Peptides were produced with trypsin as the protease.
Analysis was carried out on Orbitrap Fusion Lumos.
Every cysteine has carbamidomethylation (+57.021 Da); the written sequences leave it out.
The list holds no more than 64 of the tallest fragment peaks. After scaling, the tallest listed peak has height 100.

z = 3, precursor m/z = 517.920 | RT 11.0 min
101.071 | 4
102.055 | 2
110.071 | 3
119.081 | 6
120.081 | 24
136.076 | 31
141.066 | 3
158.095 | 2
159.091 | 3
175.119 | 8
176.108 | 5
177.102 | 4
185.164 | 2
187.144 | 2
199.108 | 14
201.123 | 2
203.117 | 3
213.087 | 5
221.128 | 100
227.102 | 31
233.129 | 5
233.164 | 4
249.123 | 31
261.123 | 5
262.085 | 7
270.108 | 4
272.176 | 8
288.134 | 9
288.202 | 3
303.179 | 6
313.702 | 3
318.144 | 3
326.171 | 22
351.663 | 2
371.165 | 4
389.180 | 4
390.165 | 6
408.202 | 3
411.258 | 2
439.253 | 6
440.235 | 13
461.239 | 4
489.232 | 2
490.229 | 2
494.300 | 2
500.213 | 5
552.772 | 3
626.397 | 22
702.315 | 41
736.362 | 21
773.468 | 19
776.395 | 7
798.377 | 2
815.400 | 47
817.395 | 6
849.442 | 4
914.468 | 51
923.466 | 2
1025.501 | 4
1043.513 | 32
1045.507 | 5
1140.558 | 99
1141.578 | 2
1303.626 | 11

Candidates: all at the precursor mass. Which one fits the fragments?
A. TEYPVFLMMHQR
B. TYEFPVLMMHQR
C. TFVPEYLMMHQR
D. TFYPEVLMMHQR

TFYPEVLMMHQR, listed as D.

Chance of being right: 99%
Explained peaks: {"Q immonium": 101.071, "E immonium": 102.055, "H immonium": 110.071, "F immonium": 120.081, "Y immonium": 136.076, "y1-NH3": 158.095, "y1": 175.119, "internal-PE-CO": 199.108, "a2": 221.128, "internal-PE": 227.102, "internal-YP-CO": 233.129, "b2": 249.123, "internal-YP": 261.123, "y2": 303.179, "internal-PEV": 326.171, "y5^2": 351.663, "internal-YPE": 390.165, "y6^2": 408.202, "internal-PEVL": 439.253, "y3": 440.235, "internal-YPEV": 489.232, "y5": 702.315, "y6-NH3": 798.377, "y6": 815.400, "y7": 914.468, "y8-H2O": 1025.501, "y8": 1043.513, "y9": 1140.558, "y10": 1303.626}